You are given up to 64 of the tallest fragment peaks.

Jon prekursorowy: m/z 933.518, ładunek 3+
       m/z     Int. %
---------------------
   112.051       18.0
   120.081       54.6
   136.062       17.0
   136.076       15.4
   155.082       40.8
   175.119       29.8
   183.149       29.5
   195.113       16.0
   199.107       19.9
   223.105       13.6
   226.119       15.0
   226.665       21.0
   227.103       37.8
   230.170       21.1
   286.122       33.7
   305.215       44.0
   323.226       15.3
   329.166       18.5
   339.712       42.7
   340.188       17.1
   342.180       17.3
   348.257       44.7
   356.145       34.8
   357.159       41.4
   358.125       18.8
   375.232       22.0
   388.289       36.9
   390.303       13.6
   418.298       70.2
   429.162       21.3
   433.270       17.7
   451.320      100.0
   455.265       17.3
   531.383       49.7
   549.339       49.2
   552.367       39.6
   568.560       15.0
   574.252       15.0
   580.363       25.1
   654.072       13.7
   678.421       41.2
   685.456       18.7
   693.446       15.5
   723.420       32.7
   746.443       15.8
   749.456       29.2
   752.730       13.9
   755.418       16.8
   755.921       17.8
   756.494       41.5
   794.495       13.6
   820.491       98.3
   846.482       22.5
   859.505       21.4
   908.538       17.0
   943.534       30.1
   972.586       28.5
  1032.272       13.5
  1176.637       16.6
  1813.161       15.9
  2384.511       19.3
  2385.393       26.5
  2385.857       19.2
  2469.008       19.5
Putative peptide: [+304.2071]-ILM[+15.9949]AAPGMAIPPFIM[+15.9949]NTLEK[+304.2071]
Probability correct: 98%
Runners-up: none
Modified residues: a TMTpro tag on the N-terminus, oxidation on M3, oxidation on M15 and a TMTpro tag on K20
Molecular formula: C115[13C]14H214N24[15N]4O33S3
Calculated monoisotopic mass: 2797.5441 Da
Matched intensity: 47%
Cleavages seen: 12 of 19
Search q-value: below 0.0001
Source protein: Sideroflexin-1 (SFXN1, Q9H9B4)
Location: 234-253
Organism: Homo sapiens
Order not shown by the fragments: P6-A9, P11-M15
Peak labels:
- imm. F, 120.081
- int(APG), 226.119
- int(PGM), 286.122
- whole tag, 305.215
- int(PPF), 342.180
- int(APGM), 357.159
- a1+, 390.303
- b1+, 418.298
- y1+, 451.320
- int(IPPF), 455.265
- b2+, 531.383
- y2+, 580.363
- b3+, 678.421
- b4-CH4SO+, 685.456
- y3+, 693.446
- y10-CH4SO++, 723.420
- b4+, 749.456
- y10++, 755.418
- y10++ 13C, 755.921
- b5-CH4SO+, 756.494
- y4+, 794.495
- b5+, 820.491
- y5+, 908.538
- b9+, 1176.637

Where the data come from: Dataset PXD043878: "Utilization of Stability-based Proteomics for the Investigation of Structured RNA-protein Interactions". This one is from Homo sapiens. The sample: strain: LNCaP; material: nuclear lysate. Digest: trypsin. The peptide ions were fragmented by HCD; the mass spectrometer was Orbitrap Exploris 480.